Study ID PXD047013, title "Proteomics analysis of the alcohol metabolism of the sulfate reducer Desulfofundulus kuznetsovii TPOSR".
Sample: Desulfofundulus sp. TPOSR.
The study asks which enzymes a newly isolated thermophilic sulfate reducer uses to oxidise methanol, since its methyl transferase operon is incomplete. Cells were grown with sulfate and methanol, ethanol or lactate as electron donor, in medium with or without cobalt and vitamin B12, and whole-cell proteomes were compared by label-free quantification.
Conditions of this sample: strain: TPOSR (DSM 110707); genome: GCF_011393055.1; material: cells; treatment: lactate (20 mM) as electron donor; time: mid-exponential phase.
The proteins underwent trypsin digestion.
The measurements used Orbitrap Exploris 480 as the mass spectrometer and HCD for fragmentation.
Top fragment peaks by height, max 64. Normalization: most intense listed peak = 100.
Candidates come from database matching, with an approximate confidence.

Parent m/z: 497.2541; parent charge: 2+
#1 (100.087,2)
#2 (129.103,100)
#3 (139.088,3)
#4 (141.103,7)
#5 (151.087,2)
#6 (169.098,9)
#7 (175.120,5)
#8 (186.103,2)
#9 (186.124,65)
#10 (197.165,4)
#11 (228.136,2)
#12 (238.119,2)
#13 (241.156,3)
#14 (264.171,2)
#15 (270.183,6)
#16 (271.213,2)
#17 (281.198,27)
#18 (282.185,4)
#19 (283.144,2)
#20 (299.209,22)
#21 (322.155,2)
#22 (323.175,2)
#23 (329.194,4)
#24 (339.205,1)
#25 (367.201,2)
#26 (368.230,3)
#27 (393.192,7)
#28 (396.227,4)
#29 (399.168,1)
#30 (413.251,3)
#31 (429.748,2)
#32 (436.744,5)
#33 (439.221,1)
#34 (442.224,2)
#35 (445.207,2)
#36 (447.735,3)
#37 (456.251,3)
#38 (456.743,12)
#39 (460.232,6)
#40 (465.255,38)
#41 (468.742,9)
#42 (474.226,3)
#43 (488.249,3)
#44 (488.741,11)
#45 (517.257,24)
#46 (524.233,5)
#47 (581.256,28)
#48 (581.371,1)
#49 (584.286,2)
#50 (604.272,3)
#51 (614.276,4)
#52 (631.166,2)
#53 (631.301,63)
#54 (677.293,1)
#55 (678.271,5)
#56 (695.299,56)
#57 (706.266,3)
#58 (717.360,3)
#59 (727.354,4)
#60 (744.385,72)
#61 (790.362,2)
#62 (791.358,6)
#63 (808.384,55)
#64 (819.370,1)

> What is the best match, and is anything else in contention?
1) GKLNGMAM[Oxidation]R	near certain

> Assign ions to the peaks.
175.120 y(1)
322.155 y(2)
393.192 y(3)
524.233 y(4)
581.256 y(5)
695.299 y(6)
808.384 y(7)
468.742 y(8)^2+
186.124 b(2)
299.209 b(3)
413.251 b(4)
329.194 y(3)-64
517.257 y(5)-64
631.301 y(6)-64
678.271 y(6)-17
744.385 y(7)-64
791.358 y(7)-17
436.744 y(8)-64^2+
460.232 y(8)-17^2+
169.098 b(2)-17
281.198 b(3)-18
282.185 b(3)-17
396.227 b(4)-17
584.286 b(6)-17
271.213 a(3)
465.255 precursor-64^2+
488.249 precursor-18^2+
488.741 precursor-17^2+
228.136 int. LN

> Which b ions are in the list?
b2, b3 and b4.

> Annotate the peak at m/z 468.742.
The peak at m/z 468.742 is the ion y(8)^2+, which here means the last 8 residues (KLNGMAMR), charge 2+.

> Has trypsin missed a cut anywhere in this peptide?
The sequence shows 1: after K2.